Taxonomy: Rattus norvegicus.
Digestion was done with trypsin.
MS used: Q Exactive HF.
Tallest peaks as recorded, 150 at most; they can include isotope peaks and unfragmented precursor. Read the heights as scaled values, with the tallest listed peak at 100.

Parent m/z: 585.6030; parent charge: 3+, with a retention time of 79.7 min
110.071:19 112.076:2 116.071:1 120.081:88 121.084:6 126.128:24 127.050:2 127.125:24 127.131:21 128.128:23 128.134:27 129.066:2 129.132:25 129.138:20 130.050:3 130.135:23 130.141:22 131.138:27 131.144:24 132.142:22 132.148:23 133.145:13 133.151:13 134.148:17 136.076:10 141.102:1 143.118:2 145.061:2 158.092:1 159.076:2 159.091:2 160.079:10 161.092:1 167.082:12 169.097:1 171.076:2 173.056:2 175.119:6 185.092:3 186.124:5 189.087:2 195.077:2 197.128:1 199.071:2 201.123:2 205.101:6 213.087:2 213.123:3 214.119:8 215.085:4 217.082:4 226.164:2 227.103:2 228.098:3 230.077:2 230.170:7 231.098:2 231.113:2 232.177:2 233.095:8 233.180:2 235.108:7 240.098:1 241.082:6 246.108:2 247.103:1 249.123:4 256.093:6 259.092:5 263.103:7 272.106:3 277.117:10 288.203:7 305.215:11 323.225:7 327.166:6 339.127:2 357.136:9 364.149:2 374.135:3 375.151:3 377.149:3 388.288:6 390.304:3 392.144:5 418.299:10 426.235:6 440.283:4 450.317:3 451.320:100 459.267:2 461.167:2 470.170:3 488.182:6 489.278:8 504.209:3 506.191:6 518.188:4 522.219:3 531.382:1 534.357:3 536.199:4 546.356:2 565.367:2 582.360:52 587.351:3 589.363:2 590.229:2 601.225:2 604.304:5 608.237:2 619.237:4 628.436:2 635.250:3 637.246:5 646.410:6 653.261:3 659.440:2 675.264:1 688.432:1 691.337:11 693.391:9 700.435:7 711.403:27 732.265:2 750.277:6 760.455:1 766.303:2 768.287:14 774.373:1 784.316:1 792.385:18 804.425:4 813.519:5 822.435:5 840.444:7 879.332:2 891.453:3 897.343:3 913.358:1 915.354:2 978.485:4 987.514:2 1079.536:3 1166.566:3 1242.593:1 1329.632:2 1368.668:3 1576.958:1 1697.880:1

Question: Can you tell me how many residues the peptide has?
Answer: 12 residues in total.

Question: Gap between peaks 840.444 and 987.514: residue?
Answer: gap=147.070; residue=phenylalanine (F); residue mass=147.068

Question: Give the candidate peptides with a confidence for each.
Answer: MTGSEFDFEEMK[TMTpro] 99%

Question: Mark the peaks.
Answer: immonium F 120.081; immonium F isotope 121.084; reporter 126.128; internal GS-H2O 127.050; reporter 127.125; reporter 127.131; reporter 128.128; reporter 128.134; reporter 129.132; reporter 129.138; reporter 130.135; reporter 130.141; reporter 131.138; reporter 131.144; reporter 132.142; reporter 132.148; reporter 133.145; reporter 133.151; reporter 134.148; internal GS 145.061; internal TG 159.076; internal SE-CO 189.087; internal SE-H2O 199.071; a2 205.101; b2-H2O 215.085; internal SE 217.082; y1++ 226.164; internal TGS-H2O 228.098; internal EE-CO 231.098; b2 233.095; internal FD-CO 235.108; internal EE-H2O 241.082; internal TGS 246.108; internal EF-CO 249.123; internal EE 259.092; internal FD 263.103; b3-H2O 272.106; internal EF 277.117; cleaved tag 305.215; internal SEF 364.149; internal EFD-H2O 374.135; internal TGSE 375.151; b4 377.149; internal EFD 392.144; y1 451.320; b5-H2O 488.182; b5 506.191; y2 582.360; b6-H2O 635.250; b6 653.261; y3-H2O 693.391; y3 711.403; b7-H2O 750.277; b7 768.287; y4-H2O 822.435; y4 840.444; b8-H2O 897.343; b8 915.354; y5 987.514